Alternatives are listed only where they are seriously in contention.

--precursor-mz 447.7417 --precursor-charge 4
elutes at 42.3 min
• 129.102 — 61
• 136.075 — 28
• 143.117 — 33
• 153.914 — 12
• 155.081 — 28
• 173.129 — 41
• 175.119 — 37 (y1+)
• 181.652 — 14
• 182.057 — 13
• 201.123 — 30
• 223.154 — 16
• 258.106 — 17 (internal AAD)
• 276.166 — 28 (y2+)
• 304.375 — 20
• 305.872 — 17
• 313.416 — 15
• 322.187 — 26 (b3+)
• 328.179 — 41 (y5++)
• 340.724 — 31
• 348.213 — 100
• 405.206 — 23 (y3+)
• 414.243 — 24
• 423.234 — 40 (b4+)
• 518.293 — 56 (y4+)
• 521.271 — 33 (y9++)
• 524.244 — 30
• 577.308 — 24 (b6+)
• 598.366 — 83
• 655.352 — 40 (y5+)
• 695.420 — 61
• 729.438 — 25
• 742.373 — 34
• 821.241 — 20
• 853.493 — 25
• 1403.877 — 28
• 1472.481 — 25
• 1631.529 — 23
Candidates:
#1 IAHTPGVAADLSHIETR, confident, 99%
Elemental formula: C77H126N24O25; Monoisotopic mass: 1786.9326 Da; Precursor error: +2.8 ppm; Cleavages seen: 9 of 16; Protein's organism: Mus musculus; Cleavage: one end was not made by the enzyme

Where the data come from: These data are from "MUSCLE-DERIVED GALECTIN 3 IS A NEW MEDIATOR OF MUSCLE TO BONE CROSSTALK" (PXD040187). The biological material was derived from Mus musculus. Proteolysis: trypsin. The mass spectrometer used for acquisition was Q Exactive.